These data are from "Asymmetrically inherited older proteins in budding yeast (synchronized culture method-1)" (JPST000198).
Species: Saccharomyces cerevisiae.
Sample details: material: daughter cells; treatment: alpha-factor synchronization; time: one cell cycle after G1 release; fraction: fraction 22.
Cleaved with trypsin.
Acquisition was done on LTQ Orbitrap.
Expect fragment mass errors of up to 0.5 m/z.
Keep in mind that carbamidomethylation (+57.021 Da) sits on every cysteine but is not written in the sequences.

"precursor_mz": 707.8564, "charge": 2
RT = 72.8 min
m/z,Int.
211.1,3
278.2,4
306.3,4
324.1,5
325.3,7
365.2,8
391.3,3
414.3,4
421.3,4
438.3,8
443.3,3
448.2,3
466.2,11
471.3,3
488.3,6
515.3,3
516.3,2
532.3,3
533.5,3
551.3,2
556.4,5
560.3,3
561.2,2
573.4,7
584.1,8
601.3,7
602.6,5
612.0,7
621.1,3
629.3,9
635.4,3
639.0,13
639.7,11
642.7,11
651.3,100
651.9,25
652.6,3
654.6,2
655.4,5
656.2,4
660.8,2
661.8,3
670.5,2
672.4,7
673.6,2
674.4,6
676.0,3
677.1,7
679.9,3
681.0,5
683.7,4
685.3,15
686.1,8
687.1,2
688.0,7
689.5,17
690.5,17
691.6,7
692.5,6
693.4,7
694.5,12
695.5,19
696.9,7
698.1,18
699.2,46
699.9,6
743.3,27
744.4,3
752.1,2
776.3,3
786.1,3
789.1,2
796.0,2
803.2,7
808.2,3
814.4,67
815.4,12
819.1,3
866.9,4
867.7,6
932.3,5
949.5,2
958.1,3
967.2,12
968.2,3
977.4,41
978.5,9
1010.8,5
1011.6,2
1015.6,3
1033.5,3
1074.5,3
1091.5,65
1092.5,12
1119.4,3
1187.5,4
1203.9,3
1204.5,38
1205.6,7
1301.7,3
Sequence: LPLNYANYTSMK [99%]
Calculated mass: 1413.6962 Da | Explained intensity: 56% | Bond coverage: 10 of 11 | Protein: Guanine nucleotide-exchange factor SEC12 (SEC12, P11655) | Precursor neutral mass: 1413.698 Da | Stretches of unproven order: M11-K12
Annotation: y11²⁺ (651.3); y7 (814.4); y9 (1091.5); prec-H2O²⁺ (699.2); y8 (977.4); y10 (1204.5); y6 (743.3); y9 13C (1092.5); y7 13C (815.4); y4 (466.2); y5 (629.3); y8 13C (978.5); y3 (365.2); b4 (438.3); b6 (672.4); y10 13C (1205.6); b5 (601.3); a5 (573.4); b3 (324.1); b6-NH3 (655.4); b4-NH3 (421.3); y2 (278.2); b3-H2O (306.3); y11 (1301.7); b2 (211.1); y4-H2O (448.2); b9-NH3 (1033.5); y6 13C (744.4); y9-NH3 (1074.5); b8 (949.5)